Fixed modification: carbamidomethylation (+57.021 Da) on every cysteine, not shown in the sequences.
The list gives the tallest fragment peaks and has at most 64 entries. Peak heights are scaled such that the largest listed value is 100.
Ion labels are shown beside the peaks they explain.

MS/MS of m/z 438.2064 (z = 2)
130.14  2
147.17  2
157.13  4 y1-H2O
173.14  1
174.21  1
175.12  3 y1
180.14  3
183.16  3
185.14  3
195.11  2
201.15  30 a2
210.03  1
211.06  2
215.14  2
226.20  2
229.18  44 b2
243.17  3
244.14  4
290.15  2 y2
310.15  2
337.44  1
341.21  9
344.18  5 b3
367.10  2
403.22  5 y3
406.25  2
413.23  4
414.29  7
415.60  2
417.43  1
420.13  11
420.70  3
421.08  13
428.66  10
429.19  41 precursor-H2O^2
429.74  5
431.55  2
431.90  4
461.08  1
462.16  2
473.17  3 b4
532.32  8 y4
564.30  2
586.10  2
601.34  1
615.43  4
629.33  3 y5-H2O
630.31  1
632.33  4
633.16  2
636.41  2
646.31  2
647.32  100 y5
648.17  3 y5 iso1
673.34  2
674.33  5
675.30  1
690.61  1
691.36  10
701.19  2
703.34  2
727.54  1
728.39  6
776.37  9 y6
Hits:
* VEDELDR: very high, 99%
Modified residues: none
Monoisotopic mass: 874.4032 Da
Intensity explained: 62%
Bonds covered: 6 of 6
Protein: 14-3-3 domain-containing protein (AB1Y20_000121, A0AB34K6X7)
Location: 89-95
Order not fixed by the main ion series: none

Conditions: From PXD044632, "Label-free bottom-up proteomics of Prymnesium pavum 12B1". Organism(s): Prymnesium parvum. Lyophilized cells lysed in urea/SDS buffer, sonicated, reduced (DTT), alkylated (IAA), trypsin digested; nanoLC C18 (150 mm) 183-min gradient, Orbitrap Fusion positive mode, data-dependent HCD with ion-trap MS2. Digestion enzyme: trypsin. The instrument was Orbitrap Fusion, and the fragmentation method was CID. Expect fragment mass errors of up to 0.5 m/z.